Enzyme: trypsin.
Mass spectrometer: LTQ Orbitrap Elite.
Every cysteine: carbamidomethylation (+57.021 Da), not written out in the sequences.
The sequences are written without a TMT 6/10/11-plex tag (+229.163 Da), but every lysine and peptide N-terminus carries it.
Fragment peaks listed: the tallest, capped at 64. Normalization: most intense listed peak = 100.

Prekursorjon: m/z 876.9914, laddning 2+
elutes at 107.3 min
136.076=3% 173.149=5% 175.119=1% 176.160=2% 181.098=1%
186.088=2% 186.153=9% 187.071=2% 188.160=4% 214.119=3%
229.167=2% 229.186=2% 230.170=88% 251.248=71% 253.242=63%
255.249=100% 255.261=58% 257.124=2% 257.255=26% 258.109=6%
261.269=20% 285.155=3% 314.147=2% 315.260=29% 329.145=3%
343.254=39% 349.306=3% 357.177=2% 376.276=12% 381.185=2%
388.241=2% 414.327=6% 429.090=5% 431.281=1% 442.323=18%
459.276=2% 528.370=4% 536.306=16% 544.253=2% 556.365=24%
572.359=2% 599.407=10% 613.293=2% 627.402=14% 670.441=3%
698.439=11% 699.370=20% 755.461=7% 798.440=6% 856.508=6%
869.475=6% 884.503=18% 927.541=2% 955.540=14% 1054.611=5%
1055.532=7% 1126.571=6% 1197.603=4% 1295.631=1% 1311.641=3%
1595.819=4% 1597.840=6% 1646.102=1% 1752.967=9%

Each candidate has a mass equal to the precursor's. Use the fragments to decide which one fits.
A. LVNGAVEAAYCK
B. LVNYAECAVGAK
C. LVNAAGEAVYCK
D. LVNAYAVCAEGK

Answer: C
Matched b and y ions by option: 9 for A, 6 for B, 17 for C and 8 for D.

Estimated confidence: near certain, 99%
What each peak is:
m/z 136.076: Y immonium
m/z 230.170: whole tag
m/z 257.124: int NAA
m/z 258.109: int AGE
m/z 285.155: int VNA
m/z 314.147: int NAAG
m/z 315.260: a1
m/z 329.145: int AAGE
m/z 343.254: b1
m/z 357.177: int GEAV
m/z 376.276: y1
m/z 414.327: a2
m/z 442.323: b2
m/z 528.370: a3
m/z 536.306: y2
m/z 556.365: b3
m/z 599.407: a4
m/z 627.402: b4
m/z 670.441: a5
m/z 698.439: b5
m/z 699.370: y3
m/z 755.461: b6
m/z 798.440: y4
m/z 856.508: a7
m/z 869.475: y5
m/z 884.503: b7
m/z 927.541: a8
m/z 955.540: b8
m/z 1054.611: b9
m/z 1055.532: y7
m/z 1126.571: y8
m/z 1197.603: y9
m/z 1752.967: p